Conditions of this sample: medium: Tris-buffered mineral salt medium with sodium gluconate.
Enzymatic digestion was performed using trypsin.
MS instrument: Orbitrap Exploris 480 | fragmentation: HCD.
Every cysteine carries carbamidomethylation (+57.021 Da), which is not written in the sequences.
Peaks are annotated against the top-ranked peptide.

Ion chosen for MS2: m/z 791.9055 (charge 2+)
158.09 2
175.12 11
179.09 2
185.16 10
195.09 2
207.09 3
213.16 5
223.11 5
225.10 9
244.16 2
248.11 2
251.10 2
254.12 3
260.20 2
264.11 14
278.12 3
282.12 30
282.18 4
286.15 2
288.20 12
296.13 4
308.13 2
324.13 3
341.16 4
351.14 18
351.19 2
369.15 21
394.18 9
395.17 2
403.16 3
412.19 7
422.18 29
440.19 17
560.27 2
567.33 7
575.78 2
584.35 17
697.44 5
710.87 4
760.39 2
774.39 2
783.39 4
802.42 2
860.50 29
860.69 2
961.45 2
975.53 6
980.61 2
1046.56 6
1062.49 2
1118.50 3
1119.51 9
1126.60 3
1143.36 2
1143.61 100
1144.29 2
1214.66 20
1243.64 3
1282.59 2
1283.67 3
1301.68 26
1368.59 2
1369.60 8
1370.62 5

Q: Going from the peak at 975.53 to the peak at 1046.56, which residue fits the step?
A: Between the peaks lies a gap of 71.03, matching alanine (A), for which the residue mass is 71.04.

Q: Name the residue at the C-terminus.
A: Residue: arginine (R).

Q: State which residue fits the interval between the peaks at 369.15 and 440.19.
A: The difference is 71.04, which corresponds to alanine (A), residue mass 71.04.

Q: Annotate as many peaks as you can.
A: y(1) +R at 175.12, y(5) at 584.35, y(6) +L at 697.44, y(7) +Y at 860.50, y(8) +D at 975.53, y(9) +A at 1046.56, y(10) +P at 1143.61, y(11) +A at 1214.66, y(12) +S at 1301.68, b(3) +SGH at 282.12, b(4) +S at 369.15, b(5) +A at 440.19, y(1)-NH3 at 158.09, y(2)-NH3 at 286.15, y(5)-NH3 at 567.33, y(12)-H2O at 1283.67, y(13)-H2O 2+ at 710.87, b(3)-H2O at 264.11, b(4)-H2O at 351.14, b(5)-H2O at 422.18, a(3) at 254.12, a(4) at 341.16, a(5) at 412.19, parent-NH3 2+ at 783.39, GH internal at 195.09, HS-H2O internal at 207.09, HS internal at 225.10, HSA-H2O internal at 278.12, LPA internal at 282.18, HSA internal at 296.13, PADYL internal at 560.27

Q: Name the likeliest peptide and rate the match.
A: SGHSAPADYLPALQR
Reliability: very high, 99%

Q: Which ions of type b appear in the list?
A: b3, b4 and b5.

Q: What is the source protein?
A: Cell division topological specificity factor (minE, Q1LSF7), residues 31 to 45.

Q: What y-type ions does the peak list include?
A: y1, y5, y6, y7, y8, y9, y10, y11 and y12.

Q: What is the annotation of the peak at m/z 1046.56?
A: That's y(9) at m/z 1046.56, in other words the last 9 residues (ADYLPALQR), charge 1+.